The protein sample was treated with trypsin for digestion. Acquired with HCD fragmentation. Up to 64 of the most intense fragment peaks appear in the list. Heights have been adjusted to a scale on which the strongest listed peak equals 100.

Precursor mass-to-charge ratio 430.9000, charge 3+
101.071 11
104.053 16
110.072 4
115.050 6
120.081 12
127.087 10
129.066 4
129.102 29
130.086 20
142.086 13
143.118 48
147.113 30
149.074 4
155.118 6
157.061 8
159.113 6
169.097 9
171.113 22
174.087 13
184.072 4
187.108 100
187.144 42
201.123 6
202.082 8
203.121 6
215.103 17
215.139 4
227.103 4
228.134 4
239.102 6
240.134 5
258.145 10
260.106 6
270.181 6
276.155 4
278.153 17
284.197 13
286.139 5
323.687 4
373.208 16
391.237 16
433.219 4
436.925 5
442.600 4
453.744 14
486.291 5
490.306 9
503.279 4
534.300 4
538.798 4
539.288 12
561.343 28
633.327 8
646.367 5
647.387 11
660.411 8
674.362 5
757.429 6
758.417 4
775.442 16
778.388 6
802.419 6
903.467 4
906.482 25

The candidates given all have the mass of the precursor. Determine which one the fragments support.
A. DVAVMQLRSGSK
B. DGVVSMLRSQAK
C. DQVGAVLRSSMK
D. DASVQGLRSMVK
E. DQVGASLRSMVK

A
Count the b and y ions that match: 10 for A, 1 for B, 2 for C, 1 for D and 1 for E.

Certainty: firm
Marked peaks: 147.113 [y1] | 534.300 [y5] | 647.387 [y6] | 775.442 [y7] | 906.482 [y8] | 453.744 [y8++] | 503.279 [y9++] | 538.798 [y10++] | 215.103 [b2] | 286.139 [b3] | 129.102 [y1-H2O] | 130.086 [y1-NH3] | 757.429 [y7-H2O] | 758.417 [y7-NH3] | 187.108 [a2] | 258.145 [a3] | 270.181 [internal VAV] | 101.071 [Imm-Q] | 104.053 [Imm-M]
Probable second peptide in the scan: NSVAVLMK (2+), giving 202.082 [b2] | 278.153 [y2] | 391.237 [y3] | 490.306 [y4] | 561.343 [y5] | 660.411 [y6]